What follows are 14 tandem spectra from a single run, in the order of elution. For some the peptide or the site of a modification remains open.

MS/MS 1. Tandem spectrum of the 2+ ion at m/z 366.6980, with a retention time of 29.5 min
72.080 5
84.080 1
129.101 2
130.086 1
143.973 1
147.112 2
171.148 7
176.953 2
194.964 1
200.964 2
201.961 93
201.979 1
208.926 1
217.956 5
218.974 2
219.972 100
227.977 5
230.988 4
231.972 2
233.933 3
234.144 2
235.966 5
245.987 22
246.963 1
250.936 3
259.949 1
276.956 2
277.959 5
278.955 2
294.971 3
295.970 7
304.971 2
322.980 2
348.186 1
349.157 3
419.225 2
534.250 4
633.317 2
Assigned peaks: 72.080: imm V, 84.080: imm K-NH3, 129.101: y1-H2O, 130.086: y1-NH3, 147.112: y1, 171.148: a2, 234.144: y2, 348.186: y3, 419.225: y4, 534.250: y5, 633.317: y6
Sequences that fit:
- VVDANSK 0.90
Observed mass: 731.381 Da

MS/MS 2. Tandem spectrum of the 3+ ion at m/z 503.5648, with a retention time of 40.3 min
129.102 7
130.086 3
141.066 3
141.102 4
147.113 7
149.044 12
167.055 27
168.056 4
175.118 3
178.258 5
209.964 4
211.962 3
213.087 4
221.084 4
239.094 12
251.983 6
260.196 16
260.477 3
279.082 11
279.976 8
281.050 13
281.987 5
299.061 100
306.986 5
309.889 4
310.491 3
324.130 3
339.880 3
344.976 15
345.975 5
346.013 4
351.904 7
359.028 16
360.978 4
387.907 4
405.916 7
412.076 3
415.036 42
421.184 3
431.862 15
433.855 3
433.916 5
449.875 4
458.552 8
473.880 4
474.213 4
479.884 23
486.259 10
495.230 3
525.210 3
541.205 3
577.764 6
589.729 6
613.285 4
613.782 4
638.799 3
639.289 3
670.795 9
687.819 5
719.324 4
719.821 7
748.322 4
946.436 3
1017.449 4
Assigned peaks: 129.102: y1-H2O, 130.086: y1-NH3, 141.102: a2, 147.113: y1, 260.196: y2, 474.213: b5-H2O, 479.884: y13+++, 577.764: y10++, 613.285: y11++, 613.782: y11++ iso1, 638.799: y12-CH4SO++, 670.795: y12++, 719.324: y13++, 719.821: y13++ iso1, 946.436: y8
Sequences that fit:
- APDAHADM(+15.99)GTHEIK 0.90
Observed mass: 1507.673 Da

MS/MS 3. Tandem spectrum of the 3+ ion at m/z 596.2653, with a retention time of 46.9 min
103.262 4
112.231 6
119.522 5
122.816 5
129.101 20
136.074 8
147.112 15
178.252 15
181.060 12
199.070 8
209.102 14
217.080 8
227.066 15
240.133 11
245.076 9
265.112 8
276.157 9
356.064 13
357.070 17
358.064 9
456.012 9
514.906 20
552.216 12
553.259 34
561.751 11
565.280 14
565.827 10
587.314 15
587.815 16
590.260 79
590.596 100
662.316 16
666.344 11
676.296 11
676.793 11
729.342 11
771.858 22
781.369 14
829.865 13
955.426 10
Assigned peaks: 129.101: y1-H2O, 136.074: imm Y, 147.112: y1, 217.080: a2, 227.066: b2-H2O, 245.076: b2, 276.157: y2, 514.906: y12+++, 552.216: b9-H2O++, 553.259: y4, 590.260: precursor-H2O+++, 590.596: precursor-NH3+++, 662.316: y10-NH3++, 666.344: y5, 771.858: y12++, 781.369: y6, 955.426: y7
Sequences that fit:
- EDSDEKKC[+71.0371]DIYNEK 0.90
Observed mass: 1785.774 Da

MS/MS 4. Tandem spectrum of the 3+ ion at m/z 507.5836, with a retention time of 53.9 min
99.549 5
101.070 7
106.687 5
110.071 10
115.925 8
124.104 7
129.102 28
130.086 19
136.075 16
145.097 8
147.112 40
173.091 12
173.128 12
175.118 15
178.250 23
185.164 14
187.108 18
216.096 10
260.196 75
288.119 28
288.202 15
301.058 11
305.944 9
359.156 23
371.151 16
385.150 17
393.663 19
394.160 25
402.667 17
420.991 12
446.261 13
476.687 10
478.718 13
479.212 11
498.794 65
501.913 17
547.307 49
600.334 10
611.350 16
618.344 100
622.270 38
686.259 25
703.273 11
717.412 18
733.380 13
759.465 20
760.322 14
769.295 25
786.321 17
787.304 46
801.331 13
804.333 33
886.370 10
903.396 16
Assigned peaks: 101.070: a1, 129.102: y1-H2O, 130.086: y1-NH3, 145.097: int(AT-CO), 147.112: y1, 173.091: int(AT), 260.196: y2, 288.119: int(TAD), 359.156: int(ATAD), 393.663: b6-H2O++, 402.667: b6++, 446.261: y4, 478.718: b8-H2O++, 479.212: b8-NH3++, 547.307: y5, 600.334: y6-H2O, 618.344: y6, 622.270: b11-H2O++, 686.259: b5-NH3, 703.273: b5, 717.412: y7, 786.321: b6-H2O, 787.304: b6-NH3, 804.333: b6, 886.370: b7-NH3, 903.396: b7
Sequences that fit:
- QC[+71.0371]RDETVATADIK 0.90
Observed mass: 1519.729 Da

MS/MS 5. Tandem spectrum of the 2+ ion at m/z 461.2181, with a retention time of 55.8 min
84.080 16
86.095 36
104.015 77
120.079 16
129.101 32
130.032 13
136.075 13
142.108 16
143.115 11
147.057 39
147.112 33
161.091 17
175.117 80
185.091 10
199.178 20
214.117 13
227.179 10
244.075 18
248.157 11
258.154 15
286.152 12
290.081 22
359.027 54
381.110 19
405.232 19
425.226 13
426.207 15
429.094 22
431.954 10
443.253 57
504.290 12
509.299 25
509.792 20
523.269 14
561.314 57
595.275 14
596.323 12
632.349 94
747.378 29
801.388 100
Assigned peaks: 147.057: a1, 175.117: y1, 290.081: b2, 405.232: y3, 504.290: y4, 561.314: y5, 632.349: y6, 747.378: y7
Sequences that fit:
- C[+71.0371]DAGVVMR 0.90
Observed mass: 920.422 Da

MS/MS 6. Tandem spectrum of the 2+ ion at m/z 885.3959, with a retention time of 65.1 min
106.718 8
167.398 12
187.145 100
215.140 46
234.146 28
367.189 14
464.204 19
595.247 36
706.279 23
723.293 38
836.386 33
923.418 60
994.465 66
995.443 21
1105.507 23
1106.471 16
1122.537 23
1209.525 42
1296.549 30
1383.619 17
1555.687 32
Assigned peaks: 187.145: a2, 215.140: b2, 234.146: y2, 464.204: y4, 595.247: y5, 706.279: y6-NH3, 723.293: y6, 836.386: y7, 923.418: y8, 994.465: y9, 1209.525: y11, 1296.549: y12, 1383.619: y13
Sequences that fit:
- TLGDSSSQASLQMDDSK 0.99
Observed mass: 1768.777 Da

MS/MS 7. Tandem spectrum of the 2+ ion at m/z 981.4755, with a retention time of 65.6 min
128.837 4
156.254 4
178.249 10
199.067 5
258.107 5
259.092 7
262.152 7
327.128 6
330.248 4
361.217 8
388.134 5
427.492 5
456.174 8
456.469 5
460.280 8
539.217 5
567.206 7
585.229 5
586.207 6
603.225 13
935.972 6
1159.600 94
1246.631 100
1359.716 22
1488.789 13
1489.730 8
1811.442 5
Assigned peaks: 259.092: int(EE), 262.152: y2, 327.128: b4-H2O, 361.217: y3, 388.134: int(EEE), 456.174: b5-H2O, 460.280: y4, 603.225: b6, 1159.600: y11, 1246.631: y12, 1359.716: y13, 1488.789: y14
Sequences that fit:
- AGSEEEISPNSTSNVVVSR 0.90
Observed mass: 1960.936 Da

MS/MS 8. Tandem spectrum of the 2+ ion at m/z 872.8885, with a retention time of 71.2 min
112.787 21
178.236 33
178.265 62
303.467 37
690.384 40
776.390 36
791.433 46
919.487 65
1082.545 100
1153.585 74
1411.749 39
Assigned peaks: 690.384: y6, 791.433: y7, 919.487: y8, 1082.545: y9, 1153.585: y10
Sequences that fit:
- DAM(+15.99)EEAYQTTALTER 0.90
Observed mass: 1743.762 Da

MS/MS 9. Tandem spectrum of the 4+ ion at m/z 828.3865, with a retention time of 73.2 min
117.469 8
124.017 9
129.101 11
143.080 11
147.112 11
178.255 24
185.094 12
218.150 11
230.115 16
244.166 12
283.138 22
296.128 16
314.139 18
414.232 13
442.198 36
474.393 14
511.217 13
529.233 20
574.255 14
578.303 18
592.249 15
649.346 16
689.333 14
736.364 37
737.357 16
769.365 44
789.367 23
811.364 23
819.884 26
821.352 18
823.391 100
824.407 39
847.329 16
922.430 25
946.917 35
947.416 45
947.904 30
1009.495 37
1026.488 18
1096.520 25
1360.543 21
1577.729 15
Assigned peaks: 129.101: y1-H2O, 143.080: b2, 147.112: y1, 230.115: b3, 283.138: b4-H2O, 414.232: b5, 578.303: y5, 649.346: y6, 736.364: y7, 769.365: y15++, 823.391: y8, 1009.495: y10, 1096.520: y11
Sequences that fit:
- AASALTESSDNEKDASPVPSEQSSVSSAMSNVK 0.90
Observed mass: 3309.517 Da

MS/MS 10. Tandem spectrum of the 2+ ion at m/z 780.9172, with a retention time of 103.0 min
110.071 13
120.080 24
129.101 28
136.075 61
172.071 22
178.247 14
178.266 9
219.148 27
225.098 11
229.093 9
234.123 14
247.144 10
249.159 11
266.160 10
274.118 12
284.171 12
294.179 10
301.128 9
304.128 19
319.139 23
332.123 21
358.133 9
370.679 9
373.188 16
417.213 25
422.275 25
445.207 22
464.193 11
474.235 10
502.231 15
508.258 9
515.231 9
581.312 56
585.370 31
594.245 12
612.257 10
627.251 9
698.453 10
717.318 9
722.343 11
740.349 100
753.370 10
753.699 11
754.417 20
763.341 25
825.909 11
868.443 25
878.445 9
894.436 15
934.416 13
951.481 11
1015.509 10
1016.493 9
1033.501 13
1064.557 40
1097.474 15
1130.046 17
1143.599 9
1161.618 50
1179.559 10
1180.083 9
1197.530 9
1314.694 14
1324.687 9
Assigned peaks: 120.080: imm F, 219.148: a2, 247.144: b2, 502.231: b5-H2O, 585.370: y5, 698.453: y6, 1314.694: y12
Sequences that fit:
- VFSADDDLLPLSIR 0.60
Observed mass: 1559.820 Da

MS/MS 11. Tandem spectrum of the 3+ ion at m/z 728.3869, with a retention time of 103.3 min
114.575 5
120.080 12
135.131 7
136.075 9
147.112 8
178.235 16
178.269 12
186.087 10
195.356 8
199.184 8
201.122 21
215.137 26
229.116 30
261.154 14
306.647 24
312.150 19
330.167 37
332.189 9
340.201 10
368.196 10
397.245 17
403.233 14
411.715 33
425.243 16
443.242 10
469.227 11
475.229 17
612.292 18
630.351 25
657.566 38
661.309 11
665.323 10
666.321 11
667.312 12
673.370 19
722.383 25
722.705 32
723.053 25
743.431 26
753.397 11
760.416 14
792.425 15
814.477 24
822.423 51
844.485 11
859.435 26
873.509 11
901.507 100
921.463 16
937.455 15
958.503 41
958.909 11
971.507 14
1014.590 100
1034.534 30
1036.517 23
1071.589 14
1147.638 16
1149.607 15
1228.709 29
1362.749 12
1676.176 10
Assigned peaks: 215.137: a2, 306.647: y5++, 411.715: y7++, 425.243: int(IVDP), 469.227: y8++, 475.229: y4, 612.292: y5, 722.383: precursor-H2O+++, 722.705: precursor-NH3+++, 792.425: b7, 822.423: y7, 921.463: b8, 937.455: y8, 1034.534: b9, 1036.517: y9, 1147.638: b10, 1149.607: y10, 1228.709: b11-H2O
Sequences that fit:
- EIEGHILELIVDPLHGQDR 0.90
Observed mass: 2182.139 Da

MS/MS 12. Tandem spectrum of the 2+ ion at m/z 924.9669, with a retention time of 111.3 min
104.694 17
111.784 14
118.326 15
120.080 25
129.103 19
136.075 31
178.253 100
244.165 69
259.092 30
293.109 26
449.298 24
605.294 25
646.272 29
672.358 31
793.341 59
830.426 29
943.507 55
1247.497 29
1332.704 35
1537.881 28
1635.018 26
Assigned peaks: 120.080: imm F, 129.103: y1-H2O, 136.075: imm Y, 244.165: y2, 259.092: int(EE), 646.272: b5, 793.341: b6, 830.426: y7, 943.507: y8, 1332.704: y11
Sequences that fit:
- (-17.03)-QLYEEFLLQEISEPK 0.90
Observed mass: 1847.919 Da

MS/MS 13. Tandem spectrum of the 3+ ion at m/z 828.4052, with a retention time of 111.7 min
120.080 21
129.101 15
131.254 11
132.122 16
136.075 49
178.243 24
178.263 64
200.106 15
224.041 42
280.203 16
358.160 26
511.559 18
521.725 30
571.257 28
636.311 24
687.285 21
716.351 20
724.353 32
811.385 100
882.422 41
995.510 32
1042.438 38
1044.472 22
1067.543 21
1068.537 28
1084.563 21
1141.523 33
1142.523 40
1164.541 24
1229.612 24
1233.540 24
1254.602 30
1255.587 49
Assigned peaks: 120.080: imm F, 129.101: y1-H2O, 136.075: imm Y, 521.725: b9++, 571.257: b10++, 724.353: y6, 811.385: y7, 882.422: y8, 995.510: y9, 1042.438: b9, 1141.523: b10, 1142.523: b10 iso1, 1229.612: y11, 1254.602: b11
Sequences that fit:
- EEHFLEAADVLYALASSDFDLK 0.90
Observed mass: 2482.194 Da

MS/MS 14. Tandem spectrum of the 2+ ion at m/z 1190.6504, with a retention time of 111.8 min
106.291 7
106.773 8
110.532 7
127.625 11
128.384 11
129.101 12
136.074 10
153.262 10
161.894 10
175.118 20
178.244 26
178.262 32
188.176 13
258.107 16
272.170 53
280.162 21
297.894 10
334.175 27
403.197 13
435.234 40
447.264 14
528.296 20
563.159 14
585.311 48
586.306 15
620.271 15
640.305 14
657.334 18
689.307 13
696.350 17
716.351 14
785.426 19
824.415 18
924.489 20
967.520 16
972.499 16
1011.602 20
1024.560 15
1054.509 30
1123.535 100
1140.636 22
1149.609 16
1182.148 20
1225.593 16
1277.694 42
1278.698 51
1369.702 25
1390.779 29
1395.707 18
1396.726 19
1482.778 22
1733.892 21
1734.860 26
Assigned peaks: 129.101: y1-H2O, 136.074: imm Y, 334.175: b3, 447.264: b4, 528.296: y4, 585.311: y5, 785.426: y7, 967.520: y17++, 972.499: b9-H2O, 1011.602: y9, 1140.636: y10, 1277.694: y11, 1278.698: y11 iso1, 1369.702: b12, 1390.779: y12, 1482.778: b13
Sequences that fit:
- YGILSIDDLIHEIITVGPHFK 0.99
Observed mass: 2379.286 Da

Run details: Recorded for this sample: organism: Saccharomyces cerevisiae. The digesting enzyme was trypsin. The data were collected using HCD fragmentation.